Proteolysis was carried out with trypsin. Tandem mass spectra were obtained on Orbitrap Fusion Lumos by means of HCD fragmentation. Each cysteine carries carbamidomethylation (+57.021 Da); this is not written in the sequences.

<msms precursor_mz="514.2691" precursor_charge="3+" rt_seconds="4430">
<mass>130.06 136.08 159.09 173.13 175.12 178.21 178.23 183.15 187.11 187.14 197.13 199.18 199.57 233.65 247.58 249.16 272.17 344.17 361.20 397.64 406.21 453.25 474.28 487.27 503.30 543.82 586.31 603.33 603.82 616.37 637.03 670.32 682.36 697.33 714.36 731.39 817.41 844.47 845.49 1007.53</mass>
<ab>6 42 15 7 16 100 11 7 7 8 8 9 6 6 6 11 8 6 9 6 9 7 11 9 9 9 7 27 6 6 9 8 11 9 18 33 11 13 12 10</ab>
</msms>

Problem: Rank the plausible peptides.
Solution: GAYK[GG]YIQELWR
Chance of being right: 0.99
Other possibilities: none close

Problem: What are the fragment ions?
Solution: 136.08 (imm. Y), 159.09 (imm. W), 175.12 (y1), 344.17 (y2-NH3), 361.20 (y2), 406.21 (internal YK[GG]), 474.28 (y3), 586.31 (y4-NH3), 603.33 (y4), 682.36 (internal YK[GG]YI), 697.33 (b5), 714.36 (y5-NH3), 731.39 (y5), 844.47 (y6), 1007.53 (y7)

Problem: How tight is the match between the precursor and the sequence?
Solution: The theoretical value, m/z 514.2684, yields a relative error of +1.3 ppm.